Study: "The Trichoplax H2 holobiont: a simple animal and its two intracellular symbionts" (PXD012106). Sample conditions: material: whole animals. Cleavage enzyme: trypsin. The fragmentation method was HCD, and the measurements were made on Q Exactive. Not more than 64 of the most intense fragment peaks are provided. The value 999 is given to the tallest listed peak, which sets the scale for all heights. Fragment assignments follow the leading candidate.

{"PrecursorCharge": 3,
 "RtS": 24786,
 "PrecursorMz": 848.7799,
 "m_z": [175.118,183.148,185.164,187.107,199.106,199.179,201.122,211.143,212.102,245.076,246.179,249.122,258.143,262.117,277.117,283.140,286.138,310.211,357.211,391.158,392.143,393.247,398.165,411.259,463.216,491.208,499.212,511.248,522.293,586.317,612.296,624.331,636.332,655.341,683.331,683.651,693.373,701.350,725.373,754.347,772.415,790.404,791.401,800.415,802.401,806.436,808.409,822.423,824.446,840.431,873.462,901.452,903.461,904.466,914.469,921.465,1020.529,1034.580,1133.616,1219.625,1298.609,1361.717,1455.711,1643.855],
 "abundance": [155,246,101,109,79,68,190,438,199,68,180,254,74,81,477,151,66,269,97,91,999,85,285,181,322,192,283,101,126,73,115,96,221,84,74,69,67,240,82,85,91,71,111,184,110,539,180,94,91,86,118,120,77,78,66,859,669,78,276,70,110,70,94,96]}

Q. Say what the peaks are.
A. 183.148 is internal-PL-CO, 199.106 is internal-TP, 201.122 is internal-VT, 211.143 is internal-PL, 212.102 is internal-PN, 245.076 is internal-ED, 246.179 is y2, 249.122 is a2, 262.117 is internal-NF, 277.117 is b2, 283.140 is internal-PNA, 286.138 is internal-DGL, 310.211 is internal-VPL, 357.211 is y3-H2O, 391.158 is internal-NFE, 392.143 is b3, 398.165 is internal-PNAD, 411.259 is internal-PLVT, 463.216 is a4, 491.208 is b4, 511.248 is internal-PNADL, 522.293 is y4, 624.331 is internal-PNADLL, 636.332 is y5, 683.331 is b6-H2O, 701.350 is b6, 772.415 is a7, 800.415 is b7, 806.436 is y7, 822.423 is y15++, 873.462 is a8, 901.452 is b8, 903.461 is y8-H2O, 904.466 is y8-H2O 13C, 921.465 is y8, 1020.529 is y9, 1133.616 is y10, 1298.609 is b12, 1361.717 is y12, 1643.855 is y15

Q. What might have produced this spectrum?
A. FEDVPLVTPNADLLVDGLNFEVK
Confidence: 0.99

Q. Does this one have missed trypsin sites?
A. It has none.

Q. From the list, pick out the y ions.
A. y2, y4, y5, y7, y8, y9, y10, y12 and y15.

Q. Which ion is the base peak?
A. Peak at m/z 392.143, assigned b3: the first 3 residues (FED), charge 1+.

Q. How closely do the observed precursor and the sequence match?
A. We calculate m/z 848.7793, so the error is +0.8 ppm.